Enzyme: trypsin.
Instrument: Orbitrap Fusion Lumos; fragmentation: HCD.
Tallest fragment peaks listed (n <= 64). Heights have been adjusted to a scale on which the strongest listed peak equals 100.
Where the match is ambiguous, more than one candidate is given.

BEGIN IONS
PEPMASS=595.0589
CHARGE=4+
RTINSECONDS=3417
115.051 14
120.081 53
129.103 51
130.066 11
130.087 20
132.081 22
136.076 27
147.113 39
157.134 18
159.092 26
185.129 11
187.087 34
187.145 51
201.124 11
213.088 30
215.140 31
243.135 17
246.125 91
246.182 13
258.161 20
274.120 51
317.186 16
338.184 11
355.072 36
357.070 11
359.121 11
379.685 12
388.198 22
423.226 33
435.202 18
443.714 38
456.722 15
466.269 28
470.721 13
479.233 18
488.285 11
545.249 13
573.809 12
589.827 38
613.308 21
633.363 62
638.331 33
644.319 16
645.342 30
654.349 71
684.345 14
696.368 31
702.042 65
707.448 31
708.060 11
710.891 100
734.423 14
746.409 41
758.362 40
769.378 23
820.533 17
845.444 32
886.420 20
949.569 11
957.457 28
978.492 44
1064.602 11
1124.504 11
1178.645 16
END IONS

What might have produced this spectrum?
SWDRVNQALENDEIIKGYVK
How sure: high, 99%

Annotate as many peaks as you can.
y12(2+) at 710.891, a2 at 246.125, y11(2+) at 654.349, y18(3+) at 702.042, b2 at 274.120, y1-H2O at 129.103, y13(2+) at 746.409, b6 at 758.362, y1 at 147.113, y10(2+) at 589.827, b7(2+) at 443.714, internal LE-CO at 215.140, y6 at 707.448, y11-H2O(2+) at 645.342, y4 at 466.269, b8 at 957.457, imm Y at 136.076, imm W at 159.092, b7 at 886.420, y1-NH3 at 130.087, b7-NH3(2+) at 435.202, b8(2+) at 479.233, internal AL-CO at 157.134, internal LE at 243.135, y7 at 820.533, y10 at 1178.645, b5 at 644.319, y2 at 246.182, b8-NH3(2+) at 470.721, b4 at 545.249, b6(2+) at 379.685, internal END at 359.121, y9 at 1064.602, y8 at 949.569, internal AL at 185.129

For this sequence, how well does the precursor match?
The calculated m/z is 595.0591, so the error is -0.4 ppm.

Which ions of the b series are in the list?
b2, b4, b5, b6, b7 and b8.

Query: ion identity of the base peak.
That's y12(2+) at m/z 710.891, in other words the last 12 residues (LENDEIIKGYVK), charge 2+.

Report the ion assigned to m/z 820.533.
The ion y7 gives the peak at m/z 820.533; it corresponds to the last 7 residues (IIKGYVK), charge 1+.